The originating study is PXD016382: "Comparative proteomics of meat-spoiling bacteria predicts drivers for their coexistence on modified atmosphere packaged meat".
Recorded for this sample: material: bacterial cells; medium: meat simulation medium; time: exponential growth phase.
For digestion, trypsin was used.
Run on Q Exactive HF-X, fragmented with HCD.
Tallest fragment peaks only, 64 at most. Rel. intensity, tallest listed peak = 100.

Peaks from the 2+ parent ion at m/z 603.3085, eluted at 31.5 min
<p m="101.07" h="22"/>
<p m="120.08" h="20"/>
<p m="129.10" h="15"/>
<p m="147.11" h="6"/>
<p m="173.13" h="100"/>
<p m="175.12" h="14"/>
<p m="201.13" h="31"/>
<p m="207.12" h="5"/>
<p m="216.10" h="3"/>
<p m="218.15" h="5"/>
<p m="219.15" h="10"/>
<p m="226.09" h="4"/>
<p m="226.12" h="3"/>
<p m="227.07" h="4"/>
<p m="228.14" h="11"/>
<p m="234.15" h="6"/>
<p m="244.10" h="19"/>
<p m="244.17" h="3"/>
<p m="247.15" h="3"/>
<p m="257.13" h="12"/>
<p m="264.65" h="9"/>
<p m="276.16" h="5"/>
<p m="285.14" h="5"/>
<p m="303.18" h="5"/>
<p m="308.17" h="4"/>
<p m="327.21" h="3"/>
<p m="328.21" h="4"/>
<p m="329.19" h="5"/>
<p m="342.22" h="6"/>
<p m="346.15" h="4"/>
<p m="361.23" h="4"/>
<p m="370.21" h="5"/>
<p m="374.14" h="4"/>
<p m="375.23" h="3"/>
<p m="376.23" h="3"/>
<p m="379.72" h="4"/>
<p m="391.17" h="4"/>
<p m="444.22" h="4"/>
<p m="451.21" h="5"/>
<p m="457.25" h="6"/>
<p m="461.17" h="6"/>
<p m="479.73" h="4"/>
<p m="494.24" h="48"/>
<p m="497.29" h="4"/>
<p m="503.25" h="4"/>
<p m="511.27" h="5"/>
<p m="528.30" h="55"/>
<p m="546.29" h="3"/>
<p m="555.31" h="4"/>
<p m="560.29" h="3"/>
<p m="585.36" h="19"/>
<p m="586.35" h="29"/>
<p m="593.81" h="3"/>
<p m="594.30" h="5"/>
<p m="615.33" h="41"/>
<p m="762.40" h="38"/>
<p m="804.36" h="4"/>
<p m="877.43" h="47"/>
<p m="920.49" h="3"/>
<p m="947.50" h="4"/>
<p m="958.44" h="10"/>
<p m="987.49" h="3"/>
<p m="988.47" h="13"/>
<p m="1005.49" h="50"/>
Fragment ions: 175.12 y1 +R | 303.18 y2 +Q | 528.30 y4 +PQ | 615.33 y5 +S | 308.17 y5 2+ | 762.40 y6 +F | 877.43 y7 +D | 1005.49 y8 +Q | 503.25 y8 2+ | 201.13 b2 +TV | 329.19 b3 +Q | 444.22 b4 +D | 511.27 y4-NH3 | 987.49 y8-H2O | 988.47 y8-NH3 | 494.24 y8-H2O 2+ | 173.13 a2 | 594.30 parent-H2O 2+ | 216.10 int(QD-CO) | 226.12 int(PQ) | 228.14 int(VQ) | 244.10 int(QD) | 257.13 int(QQ) | 391.17 int(QDF) | 101.07 immonium Q | 120.08 immonium F
Assignment: TVQDFSPQQR
Est. probability: 99%
Modifications: none; Chemical formula: C51H80N16O18; Bonds covered: 7 of 9; Measured neutral mass: 1204.602 Da; Order taken from the database: T1-V2, P7-Q8